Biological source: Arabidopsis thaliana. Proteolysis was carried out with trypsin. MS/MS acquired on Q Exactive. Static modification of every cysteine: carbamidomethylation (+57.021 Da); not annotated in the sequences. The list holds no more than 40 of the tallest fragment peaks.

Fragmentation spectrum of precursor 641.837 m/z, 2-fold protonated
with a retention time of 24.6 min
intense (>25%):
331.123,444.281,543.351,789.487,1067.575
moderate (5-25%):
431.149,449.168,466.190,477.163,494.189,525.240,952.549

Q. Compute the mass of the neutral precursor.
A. Multiplying (m/z − 1.00728) by 2 gives a neutral mass of 1281.659 Da.

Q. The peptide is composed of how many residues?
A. A total of 11 residues.

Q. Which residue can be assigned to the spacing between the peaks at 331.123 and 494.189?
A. Gap 163.066: tyrosine (Y), residue mass 163.063.

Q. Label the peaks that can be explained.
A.
- y4+, 444.281
- y7+, 789.487
- b3+, 331.123
- y9+, 1067.575
- y5+, 543.351
- y8+, 952.549
- a4+, 466.190
- b4+, 494.189
- b4-NH3+, 477.163

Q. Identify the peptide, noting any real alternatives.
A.
1) TNDYFVVPVTK (prob. 99%)

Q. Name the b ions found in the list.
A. b3 and b4.

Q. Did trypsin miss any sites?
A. Missed cleavages: none.

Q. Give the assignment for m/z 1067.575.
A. That peak, m/z 1067.575, is y9+: the last 9 residues (DYFVVPVTK), charge 1+.